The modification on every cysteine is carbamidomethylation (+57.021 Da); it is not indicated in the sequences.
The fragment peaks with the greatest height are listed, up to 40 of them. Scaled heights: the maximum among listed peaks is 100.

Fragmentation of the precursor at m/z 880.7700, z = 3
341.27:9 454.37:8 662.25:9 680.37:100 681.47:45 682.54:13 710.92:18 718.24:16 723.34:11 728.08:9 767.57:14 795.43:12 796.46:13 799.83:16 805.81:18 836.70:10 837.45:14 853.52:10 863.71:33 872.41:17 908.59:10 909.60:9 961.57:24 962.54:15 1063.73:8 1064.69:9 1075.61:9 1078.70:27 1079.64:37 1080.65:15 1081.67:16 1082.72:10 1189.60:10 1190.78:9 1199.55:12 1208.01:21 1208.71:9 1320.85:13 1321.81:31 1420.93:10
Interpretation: IIPSDK(+8.01)VSSVSIAEMNPTYDADNR(+10.01)
Probability correct: 75%
Measured neutral mass: 2639.288 Da
Ion assignments: 1078.70 is b_20++, 961.57 is y_8, 1208.01 is y_22++, 718.24 is b_14++, 962.54 is y_8 isotope, 853.52 is y_15++, 662.25 is b_6, 1075.61 is y_9

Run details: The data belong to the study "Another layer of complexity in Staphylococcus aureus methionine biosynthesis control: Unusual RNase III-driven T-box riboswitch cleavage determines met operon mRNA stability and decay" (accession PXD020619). Taxon: Staphylococcus aureus subsp. aureus str. Newman. Sample conditions: strain: Newman; material: cells; medium: chemically defined medium without methionine; treatment: methionine addition after methionine deprivation; dose: 10 mM methionine. The sample was digested using trypsin. Fragments were measured at unit resolution, so match them within 0.5 m/z.